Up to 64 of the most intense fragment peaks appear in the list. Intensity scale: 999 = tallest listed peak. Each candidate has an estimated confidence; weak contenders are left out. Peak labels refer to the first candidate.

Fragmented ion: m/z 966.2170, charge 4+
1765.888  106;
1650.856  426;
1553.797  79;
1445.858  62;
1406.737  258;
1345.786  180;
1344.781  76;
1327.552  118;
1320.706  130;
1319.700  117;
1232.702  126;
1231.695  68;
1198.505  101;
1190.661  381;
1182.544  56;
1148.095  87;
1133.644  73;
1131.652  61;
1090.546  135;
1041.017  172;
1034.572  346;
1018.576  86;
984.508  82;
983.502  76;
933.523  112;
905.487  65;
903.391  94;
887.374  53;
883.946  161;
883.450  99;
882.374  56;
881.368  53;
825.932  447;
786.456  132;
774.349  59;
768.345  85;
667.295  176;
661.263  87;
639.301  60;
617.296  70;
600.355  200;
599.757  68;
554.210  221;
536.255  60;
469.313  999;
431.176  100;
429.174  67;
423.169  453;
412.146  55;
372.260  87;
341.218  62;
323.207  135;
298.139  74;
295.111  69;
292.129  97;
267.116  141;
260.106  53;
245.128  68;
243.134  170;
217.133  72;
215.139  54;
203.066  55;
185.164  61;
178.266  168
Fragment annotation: internal DS 203.066; internal IT 215.139; internal PF-CO 217.133; internal EL 243.134; internal PF 245.128; internal QM 260.106; a2 267.116; internal YQ 292.129; b2 295.111; internal PPK 323.207; y3 372.260; b3 423.169; internal DSLD 431.176; y4 469.313; internal YQMI 536.255; b4 554.210; y5 600.355; internal PFSEGV 617.296; a5 639.301; b5 667.295; b6 768.345; y7 786.456; y15++ 825.932; b7-H2O 881.368; b7-H2O 13C 882.374; y16++ 883.450; y16++ 13C 883.946; y8 933.523; y18++ 983.502; y9 1034.572; y19++ 1041.017; y20++ 1090.546; y10 1133.644; y11 1190.661; b11 1198.505; y12 1319.700; y12 13C 1320.706; b12 1327.552; y13 1406.737; y14 1553.797; y15 1650.856; y16 1765.888
Sequences that fit: {"MYQMITMGGNAELELVDSLDPFSEGVTFSVMPPKK": 0.99}
Molecular formula: C171H269N39O54S4
Monoisotopic mass: 3860.8385 Da
Intensity explained: 80%
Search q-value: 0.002
Observed mass: 3860.839 Da
Cleavage: one end was not made by the enzyme

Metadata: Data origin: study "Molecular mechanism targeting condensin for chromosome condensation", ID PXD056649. organism=Saccharomyces cerevisiae. Purified proteins crosslinked with BS3 (or EDC/NHS), resolved by SDS-PAGE, bands reduced, alkylated, digested with GluC plus trypsin or trypsin only; EASY-Spray 50 cm C18 nanoLC, Orbitrap Fusion Lumos, high/high MS and MS2 in Orbitrap. Sample details: material: recombinant full-length Sgo1 with condensin holo-complex; treatment: BS3 crosslinking; extract: gel band, GluC then trypsin digest. Digestion enzyme: trypsin. MS used: Orbitrap Fusion Lumos.